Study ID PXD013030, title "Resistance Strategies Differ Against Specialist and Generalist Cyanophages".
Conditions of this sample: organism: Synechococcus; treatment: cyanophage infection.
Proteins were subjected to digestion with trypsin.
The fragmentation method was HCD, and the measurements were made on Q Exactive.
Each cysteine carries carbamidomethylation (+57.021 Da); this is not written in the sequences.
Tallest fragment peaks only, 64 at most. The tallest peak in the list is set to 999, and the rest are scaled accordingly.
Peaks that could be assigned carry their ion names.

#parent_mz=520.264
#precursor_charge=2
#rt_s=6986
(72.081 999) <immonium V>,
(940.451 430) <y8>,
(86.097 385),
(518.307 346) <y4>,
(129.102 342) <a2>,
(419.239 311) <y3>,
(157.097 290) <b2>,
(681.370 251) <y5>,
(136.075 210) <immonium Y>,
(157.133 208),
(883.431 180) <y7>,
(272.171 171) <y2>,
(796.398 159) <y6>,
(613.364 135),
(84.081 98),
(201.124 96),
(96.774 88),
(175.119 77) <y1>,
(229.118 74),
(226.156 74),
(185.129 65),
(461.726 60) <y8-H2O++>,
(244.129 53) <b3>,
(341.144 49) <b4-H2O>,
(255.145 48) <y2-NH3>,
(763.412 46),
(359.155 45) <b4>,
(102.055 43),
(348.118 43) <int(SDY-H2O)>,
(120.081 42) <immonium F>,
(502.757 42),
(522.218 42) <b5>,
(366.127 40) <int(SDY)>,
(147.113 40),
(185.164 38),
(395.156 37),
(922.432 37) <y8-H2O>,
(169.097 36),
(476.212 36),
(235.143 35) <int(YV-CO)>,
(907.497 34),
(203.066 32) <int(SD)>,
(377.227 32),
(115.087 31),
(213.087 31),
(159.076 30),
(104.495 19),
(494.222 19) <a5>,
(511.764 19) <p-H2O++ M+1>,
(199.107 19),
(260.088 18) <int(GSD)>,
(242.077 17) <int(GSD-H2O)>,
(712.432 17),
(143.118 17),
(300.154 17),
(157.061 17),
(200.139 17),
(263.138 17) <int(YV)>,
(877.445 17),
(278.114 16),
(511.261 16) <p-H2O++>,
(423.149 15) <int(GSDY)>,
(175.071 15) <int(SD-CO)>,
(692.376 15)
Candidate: VGSDYVFPR
Confidence: confident
Close rivals: none close
Cleavages seen: 8 of 8; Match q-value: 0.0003; Cleavage: one end was not made by the enzyme